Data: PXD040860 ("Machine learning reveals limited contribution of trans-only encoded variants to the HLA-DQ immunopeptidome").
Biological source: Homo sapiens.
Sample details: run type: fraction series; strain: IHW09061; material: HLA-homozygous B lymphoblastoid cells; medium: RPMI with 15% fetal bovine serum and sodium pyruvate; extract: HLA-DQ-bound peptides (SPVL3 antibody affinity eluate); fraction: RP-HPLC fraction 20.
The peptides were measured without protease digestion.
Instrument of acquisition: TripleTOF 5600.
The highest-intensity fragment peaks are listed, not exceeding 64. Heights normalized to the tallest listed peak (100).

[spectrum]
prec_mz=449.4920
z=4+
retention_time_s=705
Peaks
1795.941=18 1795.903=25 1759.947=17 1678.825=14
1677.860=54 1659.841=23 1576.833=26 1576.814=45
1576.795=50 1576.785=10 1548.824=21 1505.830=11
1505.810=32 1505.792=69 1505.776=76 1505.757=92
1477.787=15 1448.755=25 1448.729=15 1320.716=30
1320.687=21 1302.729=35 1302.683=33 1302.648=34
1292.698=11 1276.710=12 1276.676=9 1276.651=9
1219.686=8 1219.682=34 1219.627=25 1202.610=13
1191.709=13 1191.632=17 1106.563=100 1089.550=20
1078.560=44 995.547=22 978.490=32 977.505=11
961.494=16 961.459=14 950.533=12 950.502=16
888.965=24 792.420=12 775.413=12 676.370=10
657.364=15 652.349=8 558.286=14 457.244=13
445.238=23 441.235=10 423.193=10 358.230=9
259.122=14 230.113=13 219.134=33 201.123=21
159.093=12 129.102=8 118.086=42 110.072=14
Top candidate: EARARHAWQLTQGATV
Assignment confidence: 99%
Modifications: none; Molecular formula: C77H123N27O23; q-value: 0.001
Peak annotations:
ion	m/z
y(1)	118.086
y(2)	219.134
b(7)	792.420
b(8)	978.490
b(9)	1106.563
b(10)	1219.627
b(11)	1320.687
b(12)	1448.755
b(13)	1505.776
b(14)	1576.814
b(15)	1677.860
y(2)-H2O	201.123
y(5)-H2O	457.244
y(6)-H2O	558.286
y(14)-H2O	1576.833
b(8)-NH3	961.459
b(9)-NH3	1089.550
b(10)-NH3	1202.610
b(11)-H2O	1302.683
b(15)-H2O	1659.841
a(8)	950.502
a(9)	1078.560
a(11)	1292.698
a(13)	1477.787
a(14)	1548.824
parent-NH3 4+	445.238
TQ internal	230.113
imm. H	110.072
imm. W	159.093